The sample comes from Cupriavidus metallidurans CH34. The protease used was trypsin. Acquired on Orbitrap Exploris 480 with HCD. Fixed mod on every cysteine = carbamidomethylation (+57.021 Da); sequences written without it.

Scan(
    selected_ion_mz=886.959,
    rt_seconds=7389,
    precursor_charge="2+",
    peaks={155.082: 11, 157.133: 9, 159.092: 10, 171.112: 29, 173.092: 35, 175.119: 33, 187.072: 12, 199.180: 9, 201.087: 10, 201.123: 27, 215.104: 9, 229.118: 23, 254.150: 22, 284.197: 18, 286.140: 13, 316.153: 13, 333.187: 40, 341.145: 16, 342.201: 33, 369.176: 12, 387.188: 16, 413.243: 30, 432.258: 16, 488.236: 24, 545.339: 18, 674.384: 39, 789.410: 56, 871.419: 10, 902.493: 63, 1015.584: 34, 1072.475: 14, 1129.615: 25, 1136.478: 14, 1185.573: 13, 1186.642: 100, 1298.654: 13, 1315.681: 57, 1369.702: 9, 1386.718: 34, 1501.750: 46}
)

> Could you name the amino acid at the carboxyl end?
The residue is arginine (R).

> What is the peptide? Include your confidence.
ATVDAEGNLIDELVSAR, firm

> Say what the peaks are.
* 155.082 = b2-H2O
* 173.092 = b2
* 175.119 = y1
* 187.072 = internal DA
* 201.087 = internal AE
* 201.123 = internal TV
* 215.104 = internal VD
* 229.118 = internal ID
* 254.150 = b3-H2O
* 286.140 = internal VDA
* 316.153 = internal TVD
* 333.187 = y3
* 342.201 = internal LID
* 369.176 = b4-H2O
* 387.188 = b4
* 432.258 = y4
* 545.339 = y5
* 674.384 = y6
* 789.410 = y7
* 871.419 = b9
* 902.493 = y8
* 1015.584 = y9
* 1129.615 = y10
* 1186.642 = y11
* 1298.654 = y12-NH3
* 1315.681 = y12
* 1369.702 = y13-NH3
* 1386.718 = y13
* 1501.750 = y14

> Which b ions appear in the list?
b2, b4 and b9.

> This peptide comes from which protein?
DNA-directed RNA polymerase subunit beta (rpoB, Q1LI20), residues 625 to 641.